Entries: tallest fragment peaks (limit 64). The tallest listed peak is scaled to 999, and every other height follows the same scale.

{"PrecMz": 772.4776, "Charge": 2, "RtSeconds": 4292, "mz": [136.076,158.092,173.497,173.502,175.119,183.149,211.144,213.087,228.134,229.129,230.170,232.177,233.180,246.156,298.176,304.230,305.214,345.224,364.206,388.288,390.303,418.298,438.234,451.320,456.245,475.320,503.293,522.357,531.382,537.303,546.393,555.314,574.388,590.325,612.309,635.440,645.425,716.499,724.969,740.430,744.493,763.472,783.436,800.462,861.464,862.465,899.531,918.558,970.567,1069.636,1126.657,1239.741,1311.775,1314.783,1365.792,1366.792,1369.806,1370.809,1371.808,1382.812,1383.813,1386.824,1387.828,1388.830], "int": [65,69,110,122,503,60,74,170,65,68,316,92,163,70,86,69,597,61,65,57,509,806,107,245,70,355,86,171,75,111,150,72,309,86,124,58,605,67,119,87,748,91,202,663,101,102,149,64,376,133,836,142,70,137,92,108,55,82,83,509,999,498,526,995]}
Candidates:
* [+304.2071]-IGVAVPLSGTVAR 99%
Modified residues: a TMTpro tag on the N-terminus
Calculated monoisotopic mass: 1542.9418 Da
Error: -0.8 ppm
Share of listed intensity explained: 54%
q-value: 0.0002
Taxon: Rattus norvegicus
Observed mass: 1542.941 Da
Order not fixed by the main ion series: P6-L7, G9-T10
Matched peaks: 158.09 is y1-NH3+; 175.12 is y1+; 183.15 is internal PL-CO; 211.14 is internal PL; 228.13 is internal GVA; 229.13 is y2-NH3+; 246.16 is y2+; 298.18 is internal PLS; 305.21 is whole tag; 345.22 is y3+; 390.30 is a1+; 418.30 is b1+; 456.25 is internal PLSGT; 475.32 is b2+; 503.29 is y5+; 546.39 is a3+; 555.31 is y12-NH3++; 574.39 is b3+; 590.33 is y6+; 645.43 is b4+; 716.50 is a5+; 744.49 is b5+; 763.47 is parent-H2O++; 783.44 is y8-NH3+; 800.46 is y8+; 899.53 is y9+; 970.57 is y10+; 1069.64 is y11+; 1126.66 is y12+

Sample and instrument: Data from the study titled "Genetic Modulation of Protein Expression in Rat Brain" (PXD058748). The biological material was derived from Rattus norvegicus. The protease here was trypsin. Instrument: Orbitrap Fusion; fragmentation: HCD.